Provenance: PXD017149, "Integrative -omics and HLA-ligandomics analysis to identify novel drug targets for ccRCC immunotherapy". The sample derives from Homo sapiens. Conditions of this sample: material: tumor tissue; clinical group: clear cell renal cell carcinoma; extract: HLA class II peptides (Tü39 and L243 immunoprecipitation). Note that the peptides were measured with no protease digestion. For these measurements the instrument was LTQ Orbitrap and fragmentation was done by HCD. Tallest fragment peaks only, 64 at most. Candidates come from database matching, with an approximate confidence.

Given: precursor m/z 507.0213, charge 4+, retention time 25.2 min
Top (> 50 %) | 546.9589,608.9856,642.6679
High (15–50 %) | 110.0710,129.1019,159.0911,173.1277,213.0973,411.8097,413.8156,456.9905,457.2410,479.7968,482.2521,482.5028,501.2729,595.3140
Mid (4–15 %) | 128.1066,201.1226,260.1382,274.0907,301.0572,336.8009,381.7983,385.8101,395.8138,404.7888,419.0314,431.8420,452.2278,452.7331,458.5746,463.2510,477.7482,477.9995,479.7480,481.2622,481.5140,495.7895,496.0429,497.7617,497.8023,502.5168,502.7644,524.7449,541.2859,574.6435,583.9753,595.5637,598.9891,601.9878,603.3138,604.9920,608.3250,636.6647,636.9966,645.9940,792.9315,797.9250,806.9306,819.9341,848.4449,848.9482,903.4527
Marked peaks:
| m/z | ion |
|---|---|
| 213.0973 | y2 +HG |
| 903.4527 | y8 |
| 452.2278 | y8++ |
| 458.5746 | y13+++ |
| 501.2729 | y14+++ +K |
| 819.9341 | y15++ +H |
| 546.9589 | y15+++ |
| 608.9856 | y16+++ +W |
| 456.9905 | y16++++ |
| 642.6679 | y17+++ +T |
| 482.2521 | y17++++ |
| 201.1226 | b2 +VT |
| 604.9920 | b16+++ |
| 848.4449 | b7-NH3 |
| 173.1277 | a2 |
| 502.5168 | precursor-H2O++++ |
| 502.7644 | precursor-NH3++++ |
| 110.0710 | imm. H |
| 159.0911 | imm. W |
| 457.2410 | y16++++ 13C |
| 482.5028 | y17++++ 13C |
Candidates, best first:
- VTWHKRGGSLPARHQTHG (confidence 90%)
Modifications: none | Molecular formula: C88H137N33O23 | Theoretical neutral mass: 2024.0565 Da | Error: -0.2 ppm | Explained intensity: 54% | Cleavages seen: 7 of 17 | Order not fixed by the main ion series: R6-L10, P11-T16, H17-G18